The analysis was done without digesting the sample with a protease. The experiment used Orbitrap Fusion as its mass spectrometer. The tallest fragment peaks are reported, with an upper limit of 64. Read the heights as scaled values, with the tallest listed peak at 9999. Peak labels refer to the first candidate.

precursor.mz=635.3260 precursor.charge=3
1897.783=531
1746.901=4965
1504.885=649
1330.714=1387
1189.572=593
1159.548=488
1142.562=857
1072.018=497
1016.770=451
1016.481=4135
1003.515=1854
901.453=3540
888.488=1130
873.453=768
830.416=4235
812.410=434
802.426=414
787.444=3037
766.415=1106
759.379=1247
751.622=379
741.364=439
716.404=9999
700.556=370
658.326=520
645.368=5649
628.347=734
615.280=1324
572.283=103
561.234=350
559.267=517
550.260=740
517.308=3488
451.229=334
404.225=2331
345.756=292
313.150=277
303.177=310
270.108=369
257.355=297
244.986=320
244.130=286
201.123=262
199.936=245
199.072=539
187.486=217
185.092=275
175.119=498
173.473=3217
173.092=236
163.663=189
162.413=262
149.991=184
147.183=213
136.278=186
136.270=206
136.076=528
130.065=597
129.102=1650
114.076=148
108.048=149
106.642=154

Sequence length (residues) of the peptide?
Length: 17 residues.

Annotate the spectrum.
- y1 +R, 175.119
- y2 +Q, 303.177
- y3 +T, 404.225
- y4 +I, 517.308
- y5 +Q, 645.368
- y6 +A, 716.404
- y7 +A, 787.444
- y8 +T, 888.488
- y9 +D, 1003.515
- b5, 658.326
- b6 +T, 759.379
- b7 +A, 830.416
- b8 +A, 901.453
- b8^2+, 451.229
- b9 +D, 1016.481
- b10^2+ +T, 559.267
- y5-17, 628.347
- b6-18, 741.364
- b7-18, 812.410
- b10-18^2+, 550.260
- a2, 201.123
- a8, 873.453
- internal-TA, 173.092
- internal-TAA, 244.130

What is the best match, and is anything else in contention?
DLRSWTAADTAAQITQR
Confidence in the match: high
Competing matches: -

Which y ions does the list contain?
y1, y2, y3, y4, y5, y6, y7, y8 and y9.

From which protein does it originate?
HLA class I histocompatibility antigen, B alpha chain (HLA-B, P01889), residues 153 to 169; the same sequence is also encoded elsewhere (other genes: 1).

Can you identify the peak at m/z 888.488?
It is y8 at m/z 888.488: the last 8 residues (TAAQITQR), charge 1+.

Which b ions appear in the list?
b5, b6, b7, b8, b9 and b10.